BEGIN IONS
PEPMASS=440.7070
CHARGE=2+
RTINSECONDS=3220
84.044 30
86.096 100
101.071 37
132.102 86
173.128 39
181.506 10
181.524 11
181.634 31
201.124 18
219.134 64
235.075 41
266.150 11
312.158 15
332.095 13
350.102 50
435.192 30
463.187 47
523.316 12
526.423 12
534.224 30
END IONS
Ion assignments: 132.102 (y1 +L), 219.134 (y2 +S), 235.075 (b2 +M[Oxidation]S), 350.102 (b3 +D), 463.187 (b4 +L), 534.224 (b5 +A), 201.124 (y2-H2O), 332.095 (b3-H2O), 435.192 (a4), 84.044 (imm(Q-NH3)), 86.096 (imm(L/I)), 101.071 (imm(Q))
ID: M[Oxidation]SDLAQSL (secure)
Modifications: oxidation on M1; Formula: C35H61N9O15S; Cleavages seen: 6 of 7; Observed mass: 879.399 Da; Peptide ends: one end was not made by the enzyme

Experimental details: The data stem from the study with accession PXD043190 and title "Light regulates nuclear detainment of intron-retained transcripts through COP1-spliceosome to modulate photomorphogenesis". organism=Arabidopsis thaliana. Conditions of this sample: genotype: DCS1 overexpression (YFP tag); treatment: immunoprecipitation bait DCS1 (YFP tag). Digest: trypsin. Mass spectrometer: Orbitrap Fusion. Fragmentation method: HCD.